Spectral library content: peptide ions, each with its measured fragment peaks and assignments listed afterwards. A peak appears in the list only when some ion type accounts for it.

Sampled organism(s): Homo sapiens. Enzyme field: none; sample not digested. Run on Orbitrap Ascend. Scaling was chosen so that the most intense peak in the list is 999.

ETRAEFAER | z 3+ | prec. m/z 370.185
```text
- {112.087, 19} [imm. R-NH3]
- {120.081, 917} [imm. F]
- {157.109, 18} [y(1)-H2O]
- {158.093, 54} [y(1)-NH3]
- {173.092, 55} [AE-CO internal]
- {175.119, 442} [y(1)]
- {188.103, 27} [y(3)(2+)]
- {201.087, 47} [AE internal]
- {261.637, 33} [y(4)(2+)]
- {286.151, 64} [y(2)-H2O]
- {287.135, 62} [y(2)-NH3]
- {304.162, 426} [y(2)]
- {357.188, 46} [y(3)-H2O]
- {358.171, 42} [y(3)-NH3]
- {375.199, 980} [y(3)]
- {387.198, 13} [b(3)]
- {430.242, 15} [a(4)]
- {439.727, 49} [y(7)(2+)]
- {440.225, 628} [b(4)-H2O]
- {458.234, 46} [b(4)]
- {481.248, 42} [y(8)-H2O(2+)]
- {505.244, 29} [y(4)-NH3]
- {522.267, 450} [y(4)]
- {559.285, 44} [a(5)]
- {569.268, 999} [b(5)-H2O]
- {587.279, 105} [b(5)]
- {633.299, 78} [y(5)-H2O]
- {651.314, 33} [y(5)]
- {716.336, 171} [b(6)-H2O]
- {722.346, 19} [y(6)]
- {805.383, 15} [b(7)]
- {860.430, 17} [y(7)-H2O]
- {979.496, 237} [y(8)]
```
Match confidence: confident, 99%

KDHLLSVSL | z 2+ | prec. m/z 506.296
```text
- {132.102, 357} [y(1)]
- {159.113, 110} [SV-CO internal]
- {187.108, 102} [SV internal]
- {201.123, 159} [y(2)-H2O]
- {219.134, 918} [y(2)]
- {227.103, 65} [b(2)-NH3]
- {251.151, 72} [HL internal]
- {366.177, 60} [DHL internal]
- {381.188, 68} [b(3)]
- {387.223, 42} [y(4)-H2O]
- {494.272, 136} [b(4)]
- {607.356, 347} [b(5)]
- {676.377, 172} [b(6)-H2O]
- {694.388, 395} [b(6)]
- {765.464, 340} [a(7)]
- {775.447, 446} [b(7)-H2O]
- {793.457, 999} [b(7)]
- {862.480, 327} [b(8)-H2O]
- {880.489, 725} [b(8)]
```
Match confidence: confident, 99%

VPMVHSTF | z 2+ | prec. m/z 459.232
```text
- {110.071, 92} [imm. H]
- {120.081, 158} [imm. F]
- {166.086, 91} [y(1)]
- {169.134, 102} [a(2)]
- {197.129, 59} [b(2)]
- {267.135, 52} [y(2)]
- {368.176, 70} [MVH internal]
- {400.692, 77} [y(7)-H2O(2+)]
- {465.226, 144} [PMVH internal]
- {491.226, 89} [y(4)]
- {552.260, 58} [PMVHS internal]
- {653.309, 152} [PMVHST internal]
- {721.336, 138} [y(6)]
- {818.388, 999} [y(7)]
```
Match confidence: confident, 98%